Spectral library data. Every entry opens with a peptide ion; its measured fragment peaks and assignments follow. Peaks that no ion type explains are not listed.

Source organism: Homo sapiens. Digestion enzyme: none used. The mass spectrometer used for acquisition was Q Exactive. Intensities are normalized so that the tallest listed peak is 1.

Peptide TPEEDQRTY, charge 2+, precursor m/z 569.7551
• 136.075/0.017 (imm Y)
• 171.113/0.121 (a2)
• 181.098/0.015 (b2-H2O)
• 182.081/0.019 (y1)
• 199.107/0.133 (b2)
• 227.102/0.091 (PE internal)
• 283.129/0.023 (y2)
• 310.140/0.023 (b3-H2O)
• 328.152/0.046 (b3)
• 356.145/0.023 (PEE internal)
• 439.233/0.035 (y3)
• 457.197/0.022 (b4)
• 471.172/0.052 (PEED internal)
• 479.216/0.016 (b8++)
• 510.227/0.052 (y8-H2O++)
• 560.752/0.038 (prec-H2O++)
• 567.290/0.371 (y4)
• 572.220/0.038 (b5)
• 682.317/0.175 (y5)
• 793.343/0.045 (y6-H2O)
• 811.358/0.475 (y6)
• 856.382/0.055 (b7)
• 922.384/0.095 (y7-H2O)
• 940.401/0.624 (y7)
• 1037.451/1.000 (y8)
• 1138.497/0.327 (prec)
Match confidence: 0.99

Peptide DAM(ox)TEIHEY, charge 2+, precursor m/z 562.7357
• 136.076/0.108 (imm Y)
• 159.076/0.671 (a2)
• 182.081/0.081 (y1)
• 187.071/0.386 (b2)
• 219.080/0.041 (AM(ox) internal)
• 221.096/0.045 (M(ox)T-CO internal)
• 249.091/0.094 (M(ox)T internal)
• 251.150/0.200 (IH internal)
• 267.109/0.203 (HE internal)
• 270.108/0.162 (b3-CH4SO)
• 293.113/0.276 (y2-H2O)
• 311.125/0.052 (y2)
• 316.096/0.078 (b3-H2O)
• 334.107/0.277 (b3)
• 362.181/0.053 (EIH-H2O internal)
• 380.194/0.277 (EIH internal)
• 387.178/0.047 (y6-H2O++)
• 417.144/0.054 (b4-H2O)
• 430.171/0.039 (y3-H2O)
• 437.700/0.074 (y7-CH4SO++)
• 448.182/0.979 (y3)
• 469.700/0.037 (y7++)
• 481.242/0.250 (TEIH internal)
• 509.235/0.099 (EIHE internal)
• 543.259/0.046 (y4-H2O)
• 546.192/0.058 (b5-H2O)
• 613.283/0.046 (b6-CH4SO)
• 672.301/0.128 (y5-H2O)
• 690.309/0.385 (y5)
• 773.346/0.215 (y6-H2O)
• 791.356/1.000 (y6)
• 874.389/0.230 (y7-CH4SO)
• 920.389/0.355 (y7-H2O)
• 938.393/0.275 (y7)
Match confidence: 0.99

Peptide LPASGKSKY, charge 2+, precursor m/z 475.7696
• 141.102/0.053 (PA-CO internal)
• 169.097/0.064 (PA internal)
• 182.082/0.024 (y1)
• 183.149/0.064 (a2)
• 186.124/0.025 (GK internal)
• 211.145/0.038 (b2)
• 370.703/0.030 (y7++)
• 397.204/0.048 (y3)
• 441.247/0.049 (PASGK internal)
• 582.321/0.048 (y5)
• 669.353/0.245 (y6)
• 740.394/0.360 (y7)
• 819.434/0.103 (y8-H2O)
• 837.449/1.000 (y8)
Match confidence: 0.99

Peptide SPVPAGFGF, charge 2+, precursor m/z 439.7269
• 120.078/1.000 (imm F)
• 157.098/0.064 (a2)
• 166.086/0.546 (y1)
• 169.098/0.068 (PA internal)
• 169.135/0.042 (PV-CO internal)
• 185.093/0.099 (b2)
• 197.129/0.068 (PV internal)
• 205.099/0.030 (y2-H2O)
• 223.108/0.260 (y2)
• 226.120/0.142 (PAG internal)
• 284.160/0.087 (b3)
• 509.275/0.175 (b6)
• 595.294/0.087 (y6)
Match confidence: 0.99